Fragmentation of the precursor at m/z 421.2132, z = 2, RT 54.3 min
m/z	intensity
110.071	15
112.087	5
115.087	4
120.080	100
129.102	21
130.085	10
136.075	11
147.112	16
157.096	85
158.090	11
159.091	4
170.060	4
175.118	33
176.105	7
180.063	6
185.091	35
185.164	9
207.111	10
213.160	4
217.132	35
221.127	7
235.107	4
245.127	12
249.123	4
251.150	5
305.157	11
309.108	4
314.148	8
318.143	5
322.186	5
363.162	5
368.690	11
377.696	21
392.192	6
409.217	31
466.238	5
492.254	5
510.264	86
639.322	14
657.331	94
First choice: SPFTSFR
How sure: high
Cleavages seen: 6 of 6
Precursor neutral mass: 840.412 Da
Ion assignments: 120.08 -> imm F | 657.33 -> y5 | 510.26 -> y4 | 157.10 -> a2 | 185.09 -> b2 | 217.13 -> int(PF-CO) | 175.12 -> y1 | 409.22 -> y3 | 377.70 -> y6²⁺ | 639.32 -> y5-H2O | 245.13 -> int(PF) | 368.69 -> y6-H2O²⁺ | 305.16 -> y2-NH3 | 158.09 -> y1-NH3 | 207.11 -> int(SF-CO) | 314.15 -> b3-H2O | 221.13 -> int(FT-CO) | 392.19 -> y3-NH3 | 112.09 -> imm R-NH3 | 492.25 -> y4-H2O | 322.19 -> y2 | 235.11 -> int(SF) | 249.12 -> int(FT)

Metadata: Proteolysis was carried out with trypsin. Tandem mass spectra were obtained on Q Exactive by means of HCD fragmentation.